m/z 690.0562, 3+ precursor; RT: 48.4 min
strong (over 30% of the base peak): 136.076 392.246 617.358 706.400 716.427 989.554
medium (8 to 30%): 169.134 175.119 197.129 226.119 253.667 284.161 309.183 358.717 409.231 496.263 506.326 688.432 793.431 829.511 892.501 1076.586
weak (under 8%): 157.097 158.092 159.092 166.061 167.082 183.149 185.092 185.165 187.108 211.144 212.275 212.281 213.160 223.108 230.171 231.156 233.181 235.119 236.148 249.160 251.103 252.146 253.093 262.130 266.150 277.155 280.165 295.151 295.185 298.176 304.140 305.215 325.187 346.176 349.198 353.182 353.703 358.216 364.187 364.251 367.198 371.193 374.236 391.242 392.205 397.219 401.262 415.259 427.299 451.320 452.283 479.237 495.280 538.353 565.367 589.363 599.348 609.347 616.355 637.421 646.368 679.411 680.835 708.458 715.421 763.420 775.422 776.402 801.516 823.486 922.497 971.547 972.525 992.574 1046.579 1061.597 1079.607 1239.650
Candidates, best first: {"(+304.21)-SPQVLYSPVSPLSPHR": "99%"}
Modified residues: a TMTpro tag on the N-terminus
Calculated mass: 2067.1438 Da
Precursor mass error: +1.5 ppm
Explained intensity: 79%
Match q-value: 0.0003
Source protein: Protein bassoon (Bsn, O88778)
Protein's organism: Rattus norvegicus
Observed mass: 2067.147 Da
Peak labels: {"b3": 617.358, "b4": 716.427, "b1": 392.246, "y6": 706.400, "y9": 989.554, "imm. Y": 136.076, "y7": 793.431, "b5": 829.511, "internal-PV-CO": 169.134, "y1": 175.119, "a4": 688.432, "y10": 1076.586, "y3": 409.231, "internal-PQ": 226.119, "y4": 496.263, "internal-SPV": 284.161, "internal-PV": 197.129, "y8": 892.501, "internal-PH": 235.119, "a3": 589.363, "y3-NH3": 392.205, "cleaved tag": 305.215, "internal-SPV-H2O": 266.150, "internal-SP": 185.092, "y11": 1239.650, "internal-SP-CO": 157.097, "internal-YS": 251.103, "internal-LY-CO": 249.160, "y5": 609.347, "a1": 364.251, "y6++": 353.703, "internal-SPL-H2O": 280.165, "internal-SPL": 298.176, "y2-NH3": 295.151, "internal-VS": 187.108, "a5": 801.516, "internal-LY": 277.155, "b6": 992.574, "internal-PL-CO": 183.149, "internal-PQV": 325.187, "y7-H2O": 775.422, "y9-NH3": 972.525, "internal-YS-CO": 223.108, "internal-LYS-H2O": 346.176, "internal-PL": 211.144, "internal-LYS": 364.187, "y1-NH3": 158.092, "y7-NH3": 776.402, "internal-SPVS": 371.193, "internal-VL": 213.160, "y4-NH3": 479.237, "internal-SP-H2O": 167.082, "b7-H2O": 1061.597, "b3-H2O": 599.348, "y9++": 495.280, "internal-VL-CO": 185.165, "b7": 1079.607, "y9-H2O": 971.547, "y7++": 397.219}

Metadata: Biological source: Rattus norvegicus. The protease here was trypsin. Measured on Orbitrap Fusion (HCD).